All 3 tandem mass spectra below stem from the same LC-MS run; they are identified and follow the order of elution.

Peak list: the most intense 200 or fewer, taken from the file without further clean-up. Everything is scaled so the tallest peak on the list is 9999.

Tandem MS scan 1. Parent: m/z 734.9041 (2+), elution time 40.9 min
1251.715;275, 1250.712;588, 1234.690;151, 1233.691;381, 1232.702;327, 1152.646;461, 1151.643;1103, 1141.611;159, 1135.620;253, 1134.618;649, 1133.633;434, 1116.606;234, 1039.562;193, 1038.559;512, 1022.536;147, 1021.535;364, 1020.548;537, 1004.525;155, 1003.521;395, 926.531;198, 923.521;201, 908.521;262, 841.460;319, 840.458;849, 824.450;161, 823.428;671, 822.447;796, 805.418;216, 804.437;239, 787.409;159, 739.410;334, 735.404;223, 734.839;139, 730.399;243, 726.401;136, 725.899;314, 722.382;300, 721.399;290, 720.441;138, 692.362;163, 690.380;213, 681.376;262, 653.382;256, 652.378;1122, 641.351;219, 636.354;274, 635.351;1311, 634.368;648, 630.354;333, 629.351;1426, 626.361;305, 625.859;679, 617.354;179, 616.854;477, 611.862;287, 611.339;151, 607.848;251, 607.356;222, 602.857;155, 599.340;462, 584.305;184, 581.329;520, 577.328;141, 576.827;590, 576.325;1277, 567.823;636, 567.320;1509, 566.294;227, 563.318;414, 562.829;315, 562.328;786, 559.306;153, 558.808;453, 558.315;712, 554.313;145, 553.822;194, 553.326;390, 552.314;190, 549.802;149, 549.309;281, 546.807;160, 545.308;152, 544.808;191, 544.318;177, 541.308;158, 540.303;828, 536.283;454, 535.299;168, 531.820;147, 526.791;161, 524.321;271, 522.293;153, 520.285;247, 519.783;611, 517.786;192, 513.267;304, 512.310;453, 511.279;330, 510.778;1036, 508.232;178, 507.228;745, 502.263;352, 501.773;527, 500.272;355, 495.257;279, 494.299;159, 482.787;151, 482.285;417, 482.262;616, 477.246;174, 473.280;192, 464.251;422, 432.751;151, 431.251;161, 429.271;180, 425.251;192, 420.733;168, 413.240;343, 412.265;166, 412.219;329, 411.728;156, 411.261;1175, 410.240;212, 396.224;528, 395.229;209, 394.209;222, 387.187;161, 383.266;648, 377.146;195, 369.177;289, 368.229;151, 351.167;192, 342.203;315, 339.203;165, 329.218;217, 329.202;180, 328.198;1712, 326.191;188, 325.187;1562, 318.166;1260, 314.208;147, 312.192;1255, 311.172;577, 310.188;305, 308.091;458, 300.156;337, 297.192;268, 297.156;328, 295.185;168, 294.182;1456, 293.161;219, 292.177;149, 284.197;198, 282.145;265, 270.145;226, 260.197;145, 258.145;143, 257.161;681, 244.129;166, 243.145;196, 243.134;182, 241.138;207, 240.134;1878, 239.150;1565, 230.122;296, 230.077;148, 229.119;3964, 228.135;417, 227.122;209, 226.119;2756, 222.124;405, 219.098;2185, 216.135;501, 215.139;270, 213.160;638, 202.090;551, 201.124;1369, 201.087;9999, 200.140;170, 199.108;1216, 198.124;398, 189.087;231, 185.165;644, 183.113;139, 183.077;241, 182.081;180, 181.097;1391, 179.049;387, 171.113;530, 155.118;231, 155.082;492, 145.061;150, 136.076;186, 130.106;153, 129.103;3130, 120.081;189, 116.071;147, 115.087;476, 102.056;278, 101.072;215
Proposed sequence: QKAPQVSTPTLVEA (confident)
Calculated mass: 1467.7933 Da
Stretches of unproven order: Q1-K2, Q5-V6, P9-T10
Fragment ions: 201.09 -> y2-H2O, 229.12 -> int(VE), 226.12 -> int(PQ), 219.10 -> y2, 240.13 -> b2-NH3, 328.20 -> b3, 239.15 -> b2-H2O, 325.19 -> int(PQV), 567.32 -> b11-H2O 2+, 294.18 -> int(PTL-H2O), 629.35 -> y6, 181.10 -> int(TP-H2O), 201.12 -> int(VE-CO), 635.35 -> b6-NH3, 576.33 -> b11 2+, 318.17 -> y3, 312.19 -> int(PTL), 199.11 -> int(TP), 411.26 -> int(PTLV), 652.38 -> b6, 1151.64 -> b11, 510.78 -> b10-H2O 2+, 840.46 -> b8, 540.30 -> int(PTLVE), 822.45 -> b8-H2O, 257.16 -> b2, 625.86 -> b12 2+, 823.43 -> b8-NH3, 1134.62 -> b11-NH3, 634.37 -> b6-H2O, 185.17 -> int(LV-CO), 213.16 -> int(LV), 567.82 -> b11-H2O 2+ isotope, 519.78 -> b10 2+, 576.83 -> b11 2+ isotope, 1250.71 -> b12, 311.17 -> b3-NH3, 202.09 -> y2-H2O isotope, 1020.55 -> b10-H2O, 171.11 -> int(TP-CO), 396.22 -> int(APQV), 1038.56 -> b10, 616.85 -> b12-H2O 2+, 1152.65 -> b11 isotope, 536.28 -> b5-NH3, 1133.63 -> b11-H2O, 228.14 -> int(QV), 198.12 -> int(PQ-CO), 1233.69 -> b12-NH3, 1021.54 -> b10-NH3, 413.24 -> y4-H2O, 300.16 -> y3-H2O, 739.41 -> b7, 630.35 -> y6 isotope, 511.28 -> b10-H2O 2+ isotope, 412.22 -> b8-NH3 2+, 297.16 -> int(APQ), 1232.70 -> b12-H2O, 841.46 -> b8 isotope, 342.20 -> int(LVE), 725.90 -> prec-H2O 2+, 310.19 -> b3-H2O, 626.36 -> b12 2+ isotope, 513.27 -> int(PQVST), 722.38 -> b7-NH3, 230.12 -> int(VE) isotope, 721.40 -> b7-H2O, 102.06 -> immonium E, 1251.72 -> b12 isotope, 636.35 -> b6-NH3 isotope, 215.14 -> int(TL), 297.19 -> int(KAP), 681.38 -> b13-H2O 2+, 653.38 -> b6 isotope, 1135.62 -> b11-NH3 isotope, 520.29 -> b10 2+ isotope, 730.40 -> y7, 189.09 -> int(ST), 101.07 -> a1, 690.38 -> b13 2+, 227.12 -> int(PQ) isotope, 241.14 -> b2-NH3 isotope, 1039.56 -> b10 isotope, 425.25 -> b4, 326.19 -> int(PQV) isotope, 329.20 -> b3 isotope, 617.35 -> b12-H2O 2+ isotope, 200.14 -> int(KA), 535.30 -> b5-H2O, 295.19 -> int(PTL-H2O) isotope, 420.73 -> b8 2+, 412.27 -> int(PTLV) isotope, 387.19 -> int(STPT), 431.25 -> y4, 1141.61 -> y11, 541.31 -> int(PTLVE) isotope, 411.73 -> b8-H2O 2+, 1234.69 -> b12-NH3 isotope, 611.34 -> y6-H2O, 314.21 -> int(TLV), 1022.54 -> b10-NH3 isotope, 577.33 -> b11 2+ 2nd isotope, 726.40 -> prec-H2O 2+ isotope

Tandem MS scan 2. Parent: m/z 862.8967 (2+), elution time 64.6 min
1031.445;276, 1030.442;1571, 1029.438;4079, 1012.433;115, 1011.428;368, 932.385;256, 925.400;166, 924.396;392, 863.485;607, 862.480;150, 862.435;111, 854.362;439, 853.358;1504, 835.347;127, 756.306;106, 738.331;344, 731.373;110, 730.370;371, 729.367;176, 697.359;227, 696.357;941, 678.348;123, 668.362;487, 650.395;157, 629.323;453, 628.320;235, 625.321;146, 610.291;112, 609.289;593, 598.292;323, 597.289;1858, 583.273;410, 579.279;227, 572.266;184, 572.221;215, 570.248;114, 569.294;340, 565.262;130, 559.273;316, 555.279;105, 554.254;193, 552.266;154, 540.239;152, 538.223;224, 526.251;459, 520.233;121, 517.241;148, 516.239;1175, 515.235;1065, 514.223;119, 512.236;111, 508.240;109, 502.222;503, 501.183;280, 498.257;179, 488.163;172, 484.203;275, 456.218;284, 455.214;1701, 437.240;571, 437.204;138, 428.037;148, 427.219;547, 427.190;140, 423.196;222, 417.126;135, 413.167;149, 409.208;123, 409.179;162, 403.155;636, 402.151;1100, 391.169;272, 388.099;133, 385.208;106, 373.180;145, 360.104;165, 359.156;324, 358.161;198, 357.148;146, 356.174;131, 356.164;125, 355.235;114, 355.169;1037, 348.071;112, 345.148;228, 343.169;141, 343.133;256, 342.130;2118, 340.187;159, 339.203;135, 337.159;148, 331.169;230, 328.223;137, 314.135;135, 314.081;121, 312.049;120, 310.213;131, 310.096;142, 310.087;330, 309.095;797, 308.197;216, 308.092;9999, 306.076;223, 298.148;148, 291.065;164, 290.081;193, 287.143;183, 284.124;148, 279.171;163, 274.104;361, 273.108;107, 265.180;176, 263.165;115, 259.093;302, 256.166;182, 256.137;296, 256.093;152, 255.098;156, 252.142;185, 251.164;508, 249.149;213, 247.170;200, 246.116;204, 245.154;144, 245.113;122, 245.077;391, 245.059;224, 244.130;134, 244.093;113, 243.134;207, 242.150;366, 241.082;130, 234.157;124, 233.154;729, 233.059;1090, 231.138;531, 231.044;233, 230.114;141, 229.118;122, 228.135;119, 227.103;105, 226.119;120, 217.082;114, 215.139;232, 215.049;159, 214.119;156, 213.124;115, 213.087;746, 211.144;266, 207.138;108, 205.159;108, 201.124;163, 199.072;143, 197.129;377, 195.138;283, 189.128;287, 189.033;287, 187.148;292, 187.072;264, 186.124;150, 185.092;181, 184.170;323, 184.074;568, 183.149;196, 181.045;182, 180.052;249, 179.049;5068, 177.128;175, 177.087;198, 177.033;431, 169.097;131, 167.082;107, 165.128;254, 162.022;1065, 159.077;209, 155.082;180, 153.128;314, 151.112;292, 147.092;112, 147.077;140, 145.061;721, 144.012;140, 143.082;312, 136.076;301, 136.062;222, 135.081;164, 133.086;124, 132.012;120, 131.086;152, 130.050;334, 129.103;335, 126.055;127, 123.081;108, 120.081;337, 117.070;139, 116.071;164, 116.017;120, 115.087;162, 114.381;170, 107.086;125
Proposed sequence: AAVPDEIPPLEGDEDAS (fairly confident)
Calculated mass: 1723.7788 Da
Stretches of unproven order: D5-E6, P9-D15, A16-S17
Fragment ions: 1029.44 -> y10, 1030.44 -> y10 isotope, 696.36 -> b7, 668.36 -> a7, 583.27 -> b6, 1011.43 -> y10-H2O, 242.15 -> b3, 274.10 -> y3-H2O, 143.08 -> b2, 1031.45 -> y10 2nd isotope, 932.39 -> y9, 697.36 -> b7 isotope, 159.08 -> y2-H2O, 177.09 -> y2, 115.09 -> a2, 339.20 -> b4, 565.26 -> b6-H2O, 678.35 -> b7-H2O, 1012.43 -> y10-H2O isotope, 555.28 -> a6

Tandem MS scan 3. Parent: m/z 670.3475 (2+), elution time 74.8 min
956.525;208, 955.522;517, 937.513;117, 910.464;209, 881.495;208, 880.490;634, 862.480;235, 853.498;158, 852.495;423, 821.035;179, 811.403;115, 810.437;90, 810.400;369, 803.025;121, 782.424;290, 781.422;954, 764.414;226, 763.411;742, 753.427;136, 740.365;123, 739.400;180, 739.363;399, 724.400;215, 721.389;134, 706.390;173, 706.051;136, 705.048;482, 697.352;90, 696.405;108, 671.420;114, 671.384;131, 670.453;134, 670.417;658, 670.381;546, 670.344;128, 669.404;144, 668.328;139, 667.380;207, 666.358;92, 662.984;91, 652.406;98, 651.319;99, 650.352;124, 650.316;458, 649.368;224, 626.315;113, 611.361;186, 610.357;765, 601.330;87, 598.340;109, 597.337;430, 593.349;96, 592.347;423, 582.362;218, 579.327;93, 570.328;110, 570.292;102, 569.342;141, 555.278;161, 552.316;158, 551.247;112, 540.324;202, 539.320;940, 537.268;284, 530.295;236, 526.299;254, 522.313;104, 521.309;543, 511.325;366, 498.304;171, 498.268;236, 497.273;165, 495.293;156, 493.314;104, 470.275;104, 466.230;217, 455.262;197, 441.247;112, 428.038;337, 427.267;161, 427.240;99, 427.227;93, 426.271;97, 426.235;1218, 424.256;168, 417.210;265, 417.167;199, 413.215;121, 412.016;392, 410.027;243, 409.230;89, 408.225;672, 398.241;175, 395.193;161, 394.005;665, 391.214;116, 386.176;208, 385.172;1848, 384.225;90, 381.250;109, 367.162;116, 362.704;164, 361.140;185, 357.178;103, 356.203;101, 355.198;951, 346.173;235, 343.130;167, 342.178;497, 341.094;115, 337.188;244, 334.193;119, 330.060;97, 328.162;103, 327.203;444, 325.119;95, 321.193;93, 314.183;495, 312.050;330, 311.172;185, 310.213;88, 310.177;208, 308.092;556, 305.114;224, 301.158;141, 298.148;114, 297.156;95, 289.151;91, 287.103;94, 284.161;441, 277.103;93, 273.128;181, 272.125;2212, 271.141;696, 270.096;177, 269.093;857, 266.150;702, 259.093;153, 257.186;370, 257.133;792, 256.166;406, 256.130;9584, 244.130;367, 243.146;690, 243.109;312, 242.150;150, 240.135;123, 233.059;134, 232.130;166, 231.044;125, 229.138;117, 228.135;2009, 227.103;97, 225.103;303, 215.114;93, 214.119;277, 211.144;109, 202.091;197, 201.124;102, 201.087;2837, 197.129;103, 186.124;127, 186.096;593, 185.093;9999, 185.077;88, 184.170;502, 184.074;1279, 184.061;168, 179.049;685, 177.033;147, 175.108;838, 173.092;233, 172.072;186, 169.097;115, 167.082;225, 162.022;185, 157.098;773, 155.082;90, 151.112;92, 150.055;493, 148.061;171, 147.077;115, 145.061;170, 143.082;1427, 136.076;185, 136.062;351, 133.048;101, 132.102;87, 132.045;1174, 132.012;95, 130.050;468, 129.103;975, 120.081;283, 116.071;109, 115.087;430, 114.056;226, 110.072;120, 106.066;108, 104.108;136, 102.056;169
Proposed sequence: [Acetyl]-AAAEPSVAALAGGGVG (confident)
Calculated mass: 1338.6779 Da
Stretches of unproven order: P5-V7, V15-G16
Fragment ions: 185.09 -> b2, 256.13 -> b3, 201.09 -> int(AE), 272.13 -> int(AAE), 228.14 -> a3, 385.17 -> b4, 143.08 -> int(AA), 426.24 -> int(PSVAA), 355.20 -> int(PSVA), 539.32 -> int(PSVAAL), 175.11 -> y2, 257.13 -> b3 isotope, 157.10 -> a2, 266.15 -> int(PSV-H2O), 271.14 -> y4-H2O, 186.10 -> b2 isotope, 955.52 -> y12, 650.32 -> b7-H2O, 327.20 -> int(AALA), 284.16 -> int(PSV), 115.09 -> int(AA-CO), 256.17 -> int(AAL), 739.36 -> b8, 810.40 -> b9, 243.11 -> int(AGGG), 214.12 -> y3-H2O, 417.21 -> y6, 530.30 -> y7, 346.17 -> y5, 173.09 -> int(AE-CO), 114.06 -> b1, 167.08 -> b2-H2O, 386.18 -> b4 isotope, 956.53 -> y12 isotope, 540.32 -> int(PSVAAL) isotope, 202.09 -> int(AE) isotope, 172.07 -> int(GGG), 273.13 -> int(AAE) isotope, 102.06 -> immonium E, 232.13 -> y3, 242.15 -> int(VAA), 668.33 -> b7, 670.34 -> prec 2+, 740.37 -> b8 isotope, 229.14 -> a3 isotope, 937.51 -> y12-H2O, 367.16 -> b4-H2O, 811.40 -> b9 isotope, 551.25 -> b6-H2O, 357.18 -> a4, 356.20 -> int(PSVA) isotope, 651.32 -> b7-H2O isotope, 427.24 -> int(PSVAA) isotope, 227.10 -> int(EP), 289.15 -> y4, 601.33 -> y8

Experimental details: Derived from Mus musculus. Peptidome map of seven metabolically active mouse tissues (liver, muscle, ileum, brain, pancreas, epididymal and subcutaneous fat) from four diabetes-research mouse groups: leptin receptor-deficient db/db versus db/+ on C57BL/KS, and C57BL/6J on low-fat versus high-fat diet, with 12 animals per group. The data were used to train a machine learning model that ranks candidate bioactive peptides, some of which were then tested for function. Peptides analyzed as is, no protease digest. The spectra were recorded with HCD fragmentation.